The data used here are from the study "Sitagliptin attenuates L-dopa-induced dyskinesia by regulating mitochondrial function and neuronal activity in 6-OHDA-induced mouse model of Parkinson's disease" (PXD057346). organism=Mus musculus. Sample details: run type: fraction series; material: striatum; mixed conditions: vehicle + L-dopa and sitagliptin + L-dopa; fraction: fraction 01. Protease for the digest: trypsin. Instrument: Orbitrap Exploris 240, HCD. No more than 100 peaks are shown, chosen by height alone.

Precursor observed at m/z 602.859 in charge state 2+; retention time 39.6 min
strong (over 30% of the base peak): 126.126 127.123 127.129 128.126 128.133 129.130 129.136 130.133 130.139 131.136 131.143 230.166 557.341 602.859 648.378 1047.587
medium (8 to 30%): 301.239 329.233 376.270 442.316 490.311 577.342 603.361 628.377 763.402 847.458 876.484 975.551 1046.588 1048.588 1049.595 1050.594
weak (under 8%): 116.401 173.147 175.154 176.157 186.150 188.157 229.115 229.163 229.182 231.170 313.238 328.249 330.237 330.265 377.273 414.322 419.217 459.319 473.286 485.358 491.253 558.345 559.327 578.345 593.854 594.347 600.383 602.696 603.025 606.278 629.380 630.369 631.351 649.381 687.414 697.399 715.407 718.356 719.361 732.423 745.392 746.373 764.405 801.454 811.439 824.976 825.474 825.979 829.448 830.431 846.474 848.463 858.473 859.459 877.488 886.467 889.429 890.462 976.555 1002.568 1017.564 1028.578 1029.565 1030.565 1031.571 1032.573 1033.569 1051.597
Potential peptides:
1. [+229.1629]-VLDASNK[+229.1629], probability 0.99
Elemental formula: C47[13C]8H95N11[15N]2O16
Matched intensity: 81%
Bond coverage: 6 of 6
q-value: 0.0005
Source protein: Rho guanine nucleotide exchange factor 9 (Arhgef9, Q3UTH8)
Protein positions: 37-43
Taxon: Mus musculus
Neutral mass: 1203.703 Da
Stretches of unproven order: none
Ions assigned: precursor++ 602.86; tag reporter 129.13; cleaved tag 230.17; tag reporter 131.14; tag reporter 128.13; b3 557.34; tag reporter 128.13; tag reporter 129.14; tag reporter 130.13; tag reporter 130.14; y4 648.38; tag reporter 127.13; tag reporter 126.13; tag reporter 131.14; tag reporter 127.12; y6 876.48; b1 329.23; a1 301.24; y5 763.40; precursor++ isotope 603.36; y3 577.34; y1 376.27; b4 628.38; b2 442.32; y2 490.31; b5 715.41; b6 829.45; y6 isotope 877.49; b3 isotope 558.35; y4 isotope 649.38; precursor-H2O++ 593.85; cleaved tag isotope 231.17; a2 414.32; y5 isotope 764.41; a5 687.41; y2-NH3 473.29; a6 801.45; y4-H2O 630.37; precursor-NH3++ 594.35; a4 600.38; y5-NH3 746.37; y3 isotope 578.35; b6-H2O 811.44; LD internal 229.12; y6-H2O 858.47; y6-NH3 859.46; b1 isotope 330.24; y1 isotope 377.27; y4-NH3 631.35; y5-H2O 745.39; y3-H2O 559.33; b5-H2O 697.40; b4 isotope 629.38